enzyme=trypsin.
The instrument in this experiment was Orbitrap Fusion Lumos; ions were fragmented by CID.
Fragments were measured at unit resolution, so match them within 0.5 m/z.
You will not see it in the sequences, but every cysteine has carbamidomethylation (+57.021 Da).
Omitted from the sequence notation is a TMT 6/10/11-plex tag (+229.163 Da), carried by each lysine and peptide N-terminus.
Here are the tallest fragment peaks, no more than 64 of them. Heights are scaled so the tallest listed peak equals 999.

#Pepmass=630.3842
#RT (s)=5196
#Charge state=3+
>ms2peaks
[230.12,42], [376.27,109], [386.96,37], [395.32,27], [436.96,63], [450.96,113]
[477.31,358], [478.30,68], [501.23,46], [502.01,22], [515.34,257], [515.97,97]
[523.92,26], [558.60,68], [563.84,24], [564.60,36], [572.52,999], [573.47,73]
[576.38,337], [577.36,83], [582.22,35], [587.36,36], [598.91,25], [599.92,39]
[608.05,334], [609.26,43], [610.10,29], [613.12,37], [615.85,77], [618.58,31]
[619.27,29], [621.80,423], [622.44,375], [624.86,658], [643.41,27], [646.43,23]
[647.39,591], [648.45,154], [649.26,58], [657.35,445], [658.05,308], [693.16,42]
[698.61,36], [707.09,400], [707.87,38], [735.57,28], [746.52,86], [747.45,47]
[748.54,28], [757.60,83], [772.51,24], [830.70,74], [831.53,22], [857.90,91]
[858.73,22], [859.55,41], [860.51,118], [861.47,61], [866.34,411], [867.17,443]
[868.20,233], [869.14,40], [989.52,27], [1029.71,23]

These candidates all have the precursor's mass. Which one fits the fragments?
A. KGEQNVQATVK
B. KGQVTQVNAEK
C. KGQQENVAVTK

Option C, KGQQENVAVTK. b and y ions that find a matching peak: 11 for A, 10 for B and 18 for C.

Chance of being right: 99%
Peak assignments: {"b6²⁺": 572.52, "y4": 647.39, "b8²⁺": 657.35, "b7²⁺": 621.80, "b9²⁺": 707.09, "y2": 477.31, "y3": 576.38, "b5²⁺": 515.34, "y4+i": 648.45, "y6": 860.51, "b4²⁺": 450.96, "y1": 376.27, "y5": 746.52, "y3+i": 577.36, "b10²⁺": 757.60, "y2+i": 478.30, "y6+i": 861.47, "y5+i": 747.45, "b1": 587.36, "y7": 989.52, "b3": 772.51, "b5": 1029.71}